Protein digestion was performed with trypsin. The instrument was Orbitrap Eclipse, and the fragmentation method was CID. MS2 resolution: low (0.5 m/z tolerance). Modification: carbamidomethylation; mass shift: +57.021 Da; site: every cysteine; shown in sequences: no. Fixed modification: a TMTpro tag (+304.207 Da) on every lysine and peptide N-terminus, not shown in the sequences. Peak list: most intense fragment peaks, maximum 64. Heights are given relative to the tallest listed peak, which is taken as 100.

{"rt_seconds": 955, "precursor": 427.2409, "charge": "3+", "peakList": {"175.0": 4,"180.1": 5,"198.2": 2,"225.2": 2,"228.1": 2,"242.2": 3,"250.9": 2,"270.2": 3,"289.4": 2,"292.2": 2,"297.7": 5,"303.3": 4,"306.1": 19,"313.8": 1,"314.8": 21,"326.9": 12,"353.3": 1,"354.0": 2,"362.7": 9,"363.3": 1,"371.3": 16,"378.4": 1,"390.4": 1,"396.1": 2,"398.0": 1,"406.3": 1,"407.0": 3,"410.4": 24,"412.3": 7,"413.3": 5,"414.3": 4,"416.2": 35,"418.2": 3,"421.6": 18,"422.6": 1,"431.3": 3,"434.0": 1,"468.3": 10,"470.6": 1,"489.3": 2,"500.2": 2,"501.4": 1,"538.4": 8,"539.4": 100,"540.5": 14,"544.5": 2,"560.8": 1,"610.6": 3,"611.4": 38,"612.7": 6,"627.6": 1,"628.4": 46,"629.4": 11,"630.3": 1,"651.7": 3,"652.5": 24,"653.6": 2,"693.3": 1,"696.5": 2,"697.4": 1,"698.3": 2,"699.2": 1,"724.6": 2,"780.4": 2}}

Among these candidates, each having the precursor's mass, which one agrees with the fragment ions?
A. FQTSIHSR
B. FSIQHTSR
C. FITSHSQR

Best fit: B
For the b and y ions, the match counts are 2 for A, 11 for B and 5 for C.

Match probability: 98%
Peak annotations: 500.2 -> y4, 250.9 -> y4++, 628.4 -> y5, 314.8 -> y5++, 371.3 -> y6++, 539.4 -> b2, 652.5 -> b3, 326.9 -> b3++, 780.4 -> b4, 421.6 -> parent-H2O+++, 540.5 -> b2 13C, 629.4 -> y5 13C, 653.6 -> b3 13C